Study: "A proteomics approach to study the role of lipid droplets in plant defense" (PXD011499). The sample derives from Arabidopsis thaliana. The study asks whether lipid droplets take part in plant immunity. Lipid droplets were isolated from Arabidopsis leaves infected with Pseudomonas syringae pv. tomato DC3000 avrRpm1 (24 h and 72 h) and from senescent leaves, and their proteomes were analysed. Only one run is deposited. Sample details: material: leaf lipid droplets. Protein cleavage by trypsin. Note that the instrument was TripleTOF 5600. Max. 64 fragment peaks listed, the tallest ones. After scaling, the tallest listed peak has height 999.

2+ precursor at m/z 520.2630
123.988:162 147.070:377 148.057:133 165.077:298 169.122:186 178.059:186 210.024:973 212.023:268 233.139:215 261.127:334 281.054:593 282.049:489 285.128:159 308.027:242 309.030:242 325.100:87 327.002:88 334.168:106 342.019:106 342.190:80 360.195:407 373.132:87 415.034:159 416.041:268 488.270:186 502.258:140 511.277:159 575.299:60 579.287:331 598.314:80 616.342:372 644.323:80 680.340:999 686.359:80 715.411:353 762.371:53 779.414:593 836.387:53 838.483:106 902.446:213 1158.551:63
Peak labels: 579.287: y5, 680.340: y6, 779.414: y7, 261.127: b2, 360.195: b3, 616.342: y6-64, 715.411: y7-64, 488.270: parent-64(2+)
Peptide candidates:
1) M(+15.99)LVTTVGM(+15.99)R (90%)
Mods: oxidation on M1 and oxidation on M8 | Chemical formula: C42H78N12O14S2 | Calculated monoisotopic mass: 1038.5202 Da | Precursor mass error: -8.4 ppm | Matched intensity: 35% | Cleavages seen: 3 of 8 | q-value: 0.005 | Neutral mass: 1038.511 Da | Residues whose order the peaks leave open: M1-L2, T5-R9